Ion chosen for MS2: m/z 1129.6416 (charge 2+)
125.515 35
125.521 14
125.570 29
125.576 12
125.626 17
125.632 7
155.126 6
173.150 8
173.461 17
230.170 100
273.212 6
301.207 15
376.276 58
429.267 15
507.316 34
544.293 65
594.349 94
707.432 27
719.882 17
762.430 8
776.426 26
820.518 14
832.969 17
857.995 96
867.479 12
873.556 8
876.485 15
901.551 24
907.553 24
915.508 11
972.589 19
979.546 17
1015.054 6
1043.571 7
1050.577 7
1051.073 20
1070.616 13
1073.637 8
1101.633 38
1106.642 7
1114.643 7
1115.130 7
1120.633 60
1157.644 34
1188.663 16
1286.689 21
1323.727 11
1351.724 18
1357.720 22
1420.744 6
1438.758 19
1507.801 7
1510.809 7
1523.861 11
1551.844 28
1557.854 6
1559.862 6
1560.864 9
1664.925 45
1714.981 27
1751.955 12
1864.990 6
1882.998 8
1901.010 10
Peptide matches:
#1 [TMT6plex]-AQDK[TMT6plex]AESYSLISMK[TMT6plex]	0.99
Modified residues: a TMT 6/10/11-plex tag on the N-terminus, a TMT 6/10/11-plex tag on K4 and a TMT 6/10/11-plex tag on K14
Molecular formula: C91[13C]12H171N20[15N]3O30S
Calculated mass: 2257.2597 Da
Intensity explained: 80%
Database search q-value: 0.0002
From protein: A-kinase anchor protein 3 (AKAP3, O75969)
Location: 397-410
Organism: Homo sapiens
Assigned peaks: whole tag 230.170, a(1) 273.212, b(1) 301.207, y(1) 376.276, b(2) 429.267, y(2) 507.316, b(3) 544.293, y(3) 594.349, y(4) 707.432, b(9) 2+ 719.882, b(10) 2+ 776.426, y(5) 820.518, b(11) 2+ 832.969, y(11) 2+ 857.995, b(12)-H2O 2+ 867.479, a(4) 873.556, b(12) 2+ 876.485, b(4) 901.551, y(6) 907.553, y(12) 2+ 915.508, b(5) 972.589, y(13) 2+ 979.546, y(7) 1070.616, a(6) 1073.637, b(6) 1101.633, precursor-H2O 2+ 1120.633, y(8) 1157.644, b(7) 1188.663, y(9) 1286.689, a(8) 1323.727, b(8) 1351.724, y(10) 1357.720, b(9)-H2O 1420.744, b(9) 1438.758, b(10) 1551.844, b(11) 1664.925, y(11) 1714.981, b(12) 1751.955, b(13)-H2O 1864.990, b(13) 1882.998

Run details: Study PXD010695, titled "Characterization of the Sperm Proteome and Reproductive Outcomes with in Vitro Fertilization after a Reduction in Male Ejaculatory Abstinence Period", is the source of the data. Sample species: Homo sapiens. Conditions of this sample: material: sperm from semen; clinical group: normal. Enzyme: trypsin. MS instrument: Orbitrap Fusion | fragmentation: HCD.